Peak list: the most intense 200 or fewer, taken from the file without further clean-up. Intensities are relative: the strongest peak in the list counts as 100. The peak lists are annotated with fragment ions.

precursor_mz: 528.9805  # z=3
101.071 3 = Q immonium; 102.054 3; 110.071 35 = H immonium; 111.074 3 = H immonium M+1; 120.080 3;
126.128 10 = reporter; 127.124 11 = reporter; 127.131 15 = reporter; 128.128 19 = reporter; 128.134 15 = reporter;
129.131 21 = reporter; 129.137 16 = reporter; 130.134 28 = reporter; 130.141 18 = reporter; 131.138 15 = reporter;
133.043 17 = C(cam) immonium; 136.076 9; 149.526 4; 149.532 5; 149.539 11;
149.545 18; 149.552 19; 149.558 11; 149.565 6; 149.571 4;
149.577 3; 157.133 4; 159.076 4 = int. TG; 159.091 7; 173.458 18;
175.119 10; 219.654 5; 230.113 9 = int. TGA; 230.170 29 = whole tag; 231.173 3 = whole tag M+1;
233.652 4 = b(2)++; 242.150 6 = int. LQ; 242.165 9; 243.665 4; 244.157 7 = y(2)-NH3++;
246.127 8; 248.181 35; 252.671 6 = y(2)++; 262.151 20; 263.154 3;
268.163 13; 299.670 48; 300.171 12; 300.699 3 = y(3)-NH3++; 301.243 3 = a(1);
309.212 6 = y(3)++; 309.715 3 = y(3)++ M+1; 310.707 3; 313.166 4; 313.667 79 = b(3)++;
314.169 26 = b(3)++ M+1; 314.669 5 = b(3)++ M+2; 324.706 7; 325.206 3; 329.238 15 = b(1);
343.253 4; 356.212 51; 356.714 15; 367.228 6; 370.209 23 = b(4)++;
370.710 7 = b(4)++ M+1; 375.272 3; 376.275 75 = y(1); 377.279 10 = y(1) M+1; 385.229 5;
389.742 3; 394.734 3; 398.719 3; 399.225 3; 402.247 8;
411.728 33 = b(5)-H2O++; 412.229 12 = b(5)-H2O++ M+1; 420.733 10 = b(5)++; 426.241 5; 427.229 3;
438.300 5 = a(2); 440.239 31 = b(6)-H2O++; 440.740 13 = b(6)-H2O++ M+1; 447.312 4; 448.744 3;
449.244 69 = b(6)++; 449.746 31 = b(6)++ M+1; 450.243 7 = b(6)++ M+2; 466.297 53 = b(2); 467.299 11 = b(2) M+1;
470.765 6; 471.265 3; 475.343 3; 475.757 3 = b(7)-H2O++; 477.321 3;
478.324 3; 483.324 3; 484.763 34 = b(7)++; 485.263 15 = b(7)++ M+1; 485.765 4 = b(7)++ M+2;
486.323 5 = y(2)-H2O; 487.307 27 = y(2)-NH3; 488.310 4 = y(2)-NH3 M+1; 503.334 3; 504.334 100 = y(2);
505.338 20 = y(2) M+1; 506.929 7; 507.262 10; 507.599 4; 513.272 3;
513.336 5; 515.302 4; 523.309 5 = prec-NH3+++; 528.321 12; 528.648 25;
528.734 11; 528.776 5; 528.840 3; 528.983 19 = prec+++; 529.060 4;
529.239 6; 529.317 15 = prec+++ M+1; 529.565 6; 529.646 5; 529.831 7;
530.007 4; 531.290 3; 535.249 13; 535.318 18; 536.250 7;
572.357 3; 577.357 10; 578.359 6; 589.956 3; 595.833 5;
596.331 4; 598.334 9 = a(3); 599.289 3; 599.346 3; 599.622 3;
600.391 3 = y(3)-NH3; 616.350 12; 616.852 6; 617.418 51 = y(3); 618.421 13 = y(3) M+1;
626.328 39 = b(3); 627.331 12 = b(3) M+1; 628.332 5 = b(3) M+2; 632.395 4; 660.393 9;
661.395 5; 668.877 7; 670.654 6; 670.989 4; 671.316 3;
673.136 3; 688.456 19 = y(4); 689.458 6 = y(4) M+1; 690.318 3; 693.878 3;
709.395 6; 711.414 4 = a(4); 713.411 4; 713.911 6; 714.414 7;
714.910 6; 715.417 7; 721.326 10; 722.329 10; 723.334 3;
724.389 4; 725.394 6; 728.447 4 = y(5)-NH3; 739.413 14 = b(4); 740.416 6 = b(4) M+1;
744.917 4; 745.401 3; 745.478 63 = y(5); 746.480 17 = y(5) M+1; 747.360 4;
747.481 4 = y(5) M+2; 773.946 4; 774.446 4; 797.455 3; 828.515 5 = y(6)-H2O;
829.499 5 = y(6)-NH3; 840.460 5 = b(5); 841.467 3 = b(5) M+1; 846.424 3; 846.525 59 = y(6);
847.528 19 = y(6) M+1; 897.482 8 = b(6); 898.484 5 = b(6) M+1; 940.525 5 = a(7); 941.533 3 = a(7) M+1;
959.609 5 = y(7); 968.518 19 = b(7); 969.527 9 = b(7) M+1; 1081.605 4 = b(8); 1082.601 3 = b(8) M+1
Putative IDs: {"(tmt)-VHC(cam)ITGALQK(tmt)": "99%"}
Mods: a TMT 6/10/11-plex tag on the N-terminus, carbamidomethylation on C3 and a TMT 6/10/11-plex tag on K10; Molecular formula: C64[13C]8H123N17[15N]2O18S; Precursor mass error: -1.7 ppm; Backbone bonds with an ion: 9 of 9; Source protein: tRNA (32-2'-O)-methyltransferase regulator THADA (THADA, Q6YHU6); Residues: 924-933; Species: Homo sapiens

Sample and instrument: This sample is of Homo sapiens origin. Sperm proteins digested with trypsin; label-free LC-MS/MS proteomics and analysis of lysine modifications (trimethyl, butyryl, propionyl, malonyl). Proteins were proteolysed with trypsin. Fragmentation was carried out by HCD, with Orbitrap Fusion as the instrument.